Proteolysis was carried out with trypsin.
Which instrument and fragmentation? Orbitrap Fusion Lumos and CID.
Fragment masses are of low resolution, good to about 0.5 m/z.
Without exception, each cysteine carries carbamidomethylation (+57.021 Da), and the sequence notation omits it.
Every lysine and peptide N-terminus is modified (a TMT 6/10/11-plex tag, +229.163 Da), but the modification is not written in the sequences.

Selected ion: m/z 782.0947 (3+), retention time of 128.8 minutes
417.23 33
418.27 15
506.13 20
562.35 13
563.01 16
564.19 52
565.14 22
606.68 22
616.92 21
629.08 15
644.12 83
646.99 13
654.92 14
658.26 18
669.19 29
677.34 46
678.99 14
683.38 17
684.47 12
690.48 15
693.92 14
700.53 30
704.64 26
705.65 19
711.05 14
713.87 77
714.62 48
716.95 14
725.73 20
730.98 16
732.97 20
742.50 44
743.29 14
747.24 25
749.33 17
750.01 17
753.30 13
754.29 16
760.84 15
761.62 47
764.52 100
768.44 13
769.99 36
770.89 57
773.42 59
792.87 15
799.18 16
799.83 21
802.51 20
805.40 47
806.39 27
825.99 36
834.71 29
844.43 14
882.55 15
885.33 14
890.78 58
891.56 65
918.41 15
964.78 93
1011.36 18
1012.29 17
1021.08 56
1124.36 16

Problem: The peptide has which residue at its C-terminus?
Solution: It is arginine (R).

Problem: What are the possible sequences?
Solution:
* LGDNLGPDLSNTLQIFLER - firm

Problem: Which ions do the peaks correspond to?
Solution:
  417.23 y3+
  563.01 b9++
  564.19 y4+
  565.14 y4+ iso1
  677.34 y5+
  713.87 b12++
  742.50 b5+
  770.89 b13++
  773.42 y13++
  805.40 y6+
  806.39 y6+ iso1
  890.78 b15++
  918.41 y7+
  964.78 b16++
  1021.08 b17++

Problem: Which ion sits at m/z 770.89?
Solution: Ion b13++ is the peak at m/z 770.89: the first 13 residues (LGDNLGPDLSNTL), charge 2+.

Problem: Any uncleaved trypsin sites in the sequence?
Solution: None.

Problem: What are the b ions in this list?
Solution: b5, b9, b12, b13, b15, b16 and b17.

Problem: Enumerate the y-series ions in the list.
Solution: y3, y4, y5, y6, y7 and y13.